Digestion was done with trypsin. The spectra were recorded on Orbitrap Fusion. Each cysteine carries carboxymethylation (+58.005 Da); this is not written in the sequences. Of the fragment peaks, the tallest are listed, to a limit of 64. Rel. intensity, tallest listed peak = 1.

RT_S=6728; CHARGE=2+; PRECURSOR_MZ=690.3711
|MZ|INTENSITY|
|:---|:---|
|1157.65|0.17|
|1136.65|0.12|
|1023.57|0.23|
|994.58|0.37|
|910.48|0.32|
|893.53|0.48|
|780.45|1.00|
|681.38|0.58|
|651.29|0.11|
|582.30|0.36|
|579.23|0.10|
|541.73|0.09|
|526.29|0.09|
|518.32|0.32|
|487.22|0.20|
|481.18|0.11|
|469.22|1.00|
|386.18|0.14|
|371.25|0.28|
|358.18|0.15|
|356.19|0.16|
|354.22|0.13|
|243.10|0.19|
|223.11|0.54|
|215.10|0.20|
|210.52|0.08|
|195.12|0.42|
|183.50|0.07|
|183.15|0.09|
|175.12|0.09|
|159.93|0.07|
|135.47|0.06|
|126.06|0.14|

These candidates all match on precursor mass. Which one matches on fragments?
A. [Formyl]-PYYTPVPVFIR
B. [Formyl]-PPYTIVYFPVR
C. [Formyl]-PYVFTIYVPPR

The answer is B. Ion types: b and y; matched: 2 for A, 12 for B and 2 for C.

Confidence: fairly confident
Ions assigned: 126.06 b1+, 175.12 y1+, 195.12 a2+, 223.11 b2+, 354.22 y3-NH3+, 358.18 a3+, 371.25 y3+, 386.18 b3+, 469.22 b4-H2O+, 487.22 b4+, 518.32 y4+, 582.30 b5-H2O+, 681.38 y5+, 780.45 y6+, 893.53 y7+, 994.58 y8+, 1157.65 y9+